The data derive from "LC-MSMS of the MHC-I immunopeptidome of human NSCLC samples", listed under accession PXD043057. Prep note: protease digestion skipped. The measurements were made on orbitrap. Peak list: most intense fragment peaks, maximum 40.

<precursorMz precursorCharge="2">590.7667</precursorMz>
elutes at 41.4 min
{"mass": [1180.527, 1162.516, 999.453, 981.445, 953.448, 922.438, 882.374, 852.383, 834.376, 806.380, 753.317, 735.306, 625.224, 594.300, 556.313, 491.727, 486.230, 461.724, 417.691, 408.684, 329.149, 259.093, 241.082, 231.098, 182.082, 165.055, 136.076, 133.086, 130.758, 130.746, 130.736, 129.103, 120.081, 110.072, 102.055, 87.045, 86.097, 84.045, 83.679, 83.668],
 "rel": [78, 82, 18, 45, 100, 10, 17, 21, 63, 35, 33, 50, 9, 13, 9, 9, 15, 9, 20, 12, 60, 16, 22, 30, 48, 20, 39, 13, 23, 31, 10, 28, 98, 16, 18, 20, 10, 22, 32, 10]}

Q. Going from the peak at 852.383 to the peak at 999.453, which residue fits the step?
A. Peak-to-peak difference 147.070; matches phenylalanine (F), residue mass 147.068.

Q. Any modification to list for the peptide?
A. Nope.

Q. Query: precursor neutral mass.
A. 1179.519 Da. Working: subtract the proton mass 1.00728 from the m/z, then multiply by 2.

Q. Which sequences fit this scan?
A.
- EENDHKVFY 0.99

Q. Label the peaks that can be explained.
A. 84.045 [immonium E-H2O] | 102.055 [a1] | 110.072 [immonium H] | 120.081 [immonium F] | 136.076 [immonium Y] | 182.082 [y1] | 231.098 [a2] | 241.082 [b2-H2O] | 259.093 [b2] | 329.149 [y2] | 417.691 [b7-H2O++] | 461.724 [y7++] | 556.313 [y4] | 625.224 [b5] | 735.306 [b6-H2O] | 753.317 [b6] | 834.376 [b7-H2O] | 852.383 [b7] | 922.438 [y7] | 981.445 [b8-H2O] | 999.453 [b8] | 1180.527 [parent]

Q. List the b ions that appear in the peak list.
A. b2, b5, b6, b7 and b8.

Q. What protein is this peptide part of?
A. Matrix-remodeling-associated protein 5 (MXRA5, Q9NR99), residues 2249 to 2257.